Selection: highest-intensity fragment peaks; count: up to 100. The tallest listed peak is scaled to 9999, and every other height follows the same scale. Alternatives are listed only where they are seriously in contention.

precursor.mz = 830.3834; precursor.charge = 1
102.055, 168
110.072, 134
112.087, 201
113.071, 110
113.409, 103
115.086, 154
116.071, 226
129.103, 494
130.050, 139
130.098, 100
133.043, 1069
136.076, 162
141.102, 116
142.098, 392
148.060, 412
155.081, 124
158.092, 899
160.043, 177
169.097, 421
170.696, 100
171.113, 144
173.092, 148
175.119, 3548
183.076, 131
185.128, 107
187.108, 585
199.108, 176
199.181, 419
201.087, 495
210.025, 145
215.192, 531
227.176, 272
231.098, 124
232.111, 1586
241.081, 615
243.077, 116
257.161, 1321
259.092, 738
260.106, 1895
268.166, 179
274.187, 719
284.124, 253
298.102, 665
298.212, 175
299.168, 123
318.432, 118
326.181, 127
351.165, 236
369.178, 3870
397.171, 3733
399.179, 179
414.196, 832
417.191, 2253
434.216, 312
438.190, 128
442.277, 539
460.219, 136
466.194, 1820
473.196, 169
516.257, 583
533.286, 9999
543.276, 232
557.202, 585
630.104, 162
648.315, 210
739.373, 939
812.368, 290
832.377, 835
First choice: [-17.0265]-QADVC[+57.0215]VR, 0.99
Modifications: cyclisation to pyroglutamate on the N-terminus and carbamidomethylation on C5 | Chemical formula: C33H55N11O12S | Calculated mass: 829.3752 Da | Bond coverage: 5 of 6 | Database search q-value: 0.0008 | From protein: Sister chromatid cohesion protein PDS5 homolog A (Pds5a, Q6A026) | Neutral mass: 829.376 Da | Order not shown by the fragments: Q1-A2
Explained peaks:
175.119,y1
274.187,y2
434.216,y3
533.286,y4
648.315,y5
183.076,b2
298.102,b3
397.171,b4
557.202,b5
516.257,y4-NH3
155.081,a2
369.178,a4
812.368,precursor-H2O
232.111,int VC[+57.0215]-CO
260.106,int VC[+57.0215]
112.087,immonium R-NH3
133.043,immonium C(cam)

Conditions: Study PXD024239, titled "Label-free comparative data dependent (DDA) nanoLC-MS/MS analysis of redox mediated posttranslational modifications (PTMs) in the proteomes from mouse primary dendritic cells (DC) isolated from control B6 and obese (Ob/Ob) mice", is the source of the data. Sample source (organism): Mus musculus. The digestion used trypsin. Spectra were acquired on Q Exactive HF.